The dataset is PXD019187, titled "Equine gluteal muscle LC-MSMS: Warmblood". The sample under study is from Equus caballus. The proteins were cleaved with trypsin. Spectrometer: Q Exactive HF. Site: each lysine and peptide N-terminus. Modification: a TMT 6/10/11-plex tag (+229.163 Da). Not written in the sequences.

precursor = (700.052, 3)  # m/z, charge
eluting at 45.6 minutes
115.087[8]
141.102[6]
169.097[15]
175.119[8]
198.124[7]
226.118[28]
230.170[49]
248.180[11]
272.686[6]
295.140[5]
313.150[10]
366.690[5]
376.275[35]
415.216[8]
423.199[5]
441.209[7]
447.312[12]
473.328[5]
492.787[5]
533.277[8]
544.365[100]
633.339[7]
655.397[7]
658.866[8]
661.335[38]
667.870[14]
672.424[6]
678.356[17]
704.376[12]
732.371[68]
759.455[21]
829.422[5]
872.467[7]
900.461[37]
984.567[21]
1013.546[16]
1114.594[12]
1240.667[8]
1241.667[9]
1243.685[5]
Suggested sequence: DSTQAPAITPQSQPAK (high)
Modifications: only the fixed ones
Elemental formula: C85[13C]8H154N22[15N]2O30
Theoretical neutral mass: 2097.1472 Da
Bonds covered: 12 of 15
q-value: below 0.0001
Protein match: Carnitine O-palmitoyltransferase 2, mitochondrial (CPT2, F6XKH9)
Residues: 363-378
Species: Equus caballus
Observed mass: 2097.134 Da
Residues whose order the peaks leave open: D1-T3, P10-Q11
Fragment assignments:
141.102 int. AP-CO
169.097 int. AP
198.124 int. PQ-CO
226.118 int. PQ
230.170 cleaved tag
272.686 y3²⁺
295.140 int. PQS-H2O
313.150 int. PQS
376.275 y1
441.209 int. PQSQ
447.312 y2
492.787 y7²⁺
533.277 b3
544.365 y3
633.339 a4
655.397 y4-NH3
661.335 b4
672.424 y4
704.376 a5
732.371 b5
759.455 y5
829.422 b6
872.467 a7
900.461 b7
984.567 y7
1013.546 b8
1114.594 b9